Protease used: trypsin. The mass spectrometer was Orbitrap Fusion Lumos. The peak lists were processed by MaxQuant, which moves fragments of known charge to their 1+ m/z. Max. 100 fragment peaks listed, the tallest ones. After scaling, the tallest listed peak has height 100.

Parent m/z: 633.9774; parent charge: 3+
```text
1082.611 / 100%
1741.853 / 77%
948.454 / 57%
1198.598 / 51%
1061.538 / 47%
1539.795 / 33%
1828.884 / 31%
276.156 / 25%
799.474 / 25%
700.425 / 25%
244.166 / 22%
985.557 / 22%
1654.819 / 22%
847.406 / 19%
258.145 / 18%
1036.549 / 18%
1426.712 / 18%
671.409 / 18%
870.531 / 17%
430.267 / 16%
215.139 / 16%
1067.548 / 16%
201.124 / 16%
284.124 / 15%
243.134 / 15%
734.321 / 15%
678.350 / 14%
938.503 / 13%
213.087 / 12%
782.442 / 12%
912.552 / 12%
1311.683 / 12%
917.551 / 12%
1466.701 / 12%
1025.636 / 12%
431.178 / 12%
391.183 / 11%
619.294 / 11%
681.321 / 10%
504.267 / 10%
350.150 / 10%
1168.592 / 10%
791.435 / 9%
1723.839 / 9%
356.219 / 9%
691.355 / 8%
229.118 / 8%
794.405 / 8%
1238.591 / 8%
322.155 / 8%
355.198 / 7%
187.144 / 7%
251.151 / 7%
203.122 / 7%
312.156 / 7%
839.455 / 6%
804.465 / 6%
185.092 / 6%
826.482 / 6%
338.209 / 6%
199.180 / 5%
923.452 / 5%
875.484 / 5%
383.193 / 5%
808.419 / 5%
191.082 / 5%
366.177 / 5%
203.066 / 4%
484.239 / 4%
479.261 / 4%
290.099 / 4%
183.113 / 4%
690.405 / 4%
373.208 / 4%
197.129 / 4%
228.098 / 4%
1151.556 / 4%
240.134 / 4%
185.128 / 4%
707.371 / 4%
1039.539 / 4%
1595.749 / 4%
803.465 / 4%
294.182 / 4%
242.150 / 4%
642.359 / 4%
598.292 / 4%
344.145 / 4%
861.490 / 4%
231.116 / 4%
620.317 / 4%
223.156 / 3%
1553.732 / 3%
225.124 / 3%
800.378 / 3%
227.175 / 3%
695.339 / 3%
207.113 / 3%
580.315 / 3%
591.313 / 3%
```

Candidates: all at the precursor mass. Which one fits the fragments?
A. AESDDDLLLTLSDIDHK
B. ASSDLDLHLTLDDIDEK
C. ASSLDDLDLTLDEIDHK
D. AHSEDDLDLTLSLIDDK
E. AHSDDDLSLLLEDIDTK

Best fit: B
The matched b and y ions number 1 for A, 15 for B, 6 for C, 2 for D and 1 for E.

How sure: 0.99
Fragment assignments:
b_3-H2O 228.098
y_2-H2O 258.145
y_2 276.156
internal SSD 290.099
internal DLD 344.145
internal DLH 366.177
y_3 391.183
internal SDLD 431.178
internal LDLH 479.261
y_4 504.267
y_5 619.294
y_6 734.321
y_7 847.406
y_8 948.454
y_9 1061.538
y_10 1198.598
y_11 1311.683
y_12 1426.712
y_13 1539.795
y_14 1654.819
y_15-H2O 1723.839
y_15 1741.853
y_16 1828.884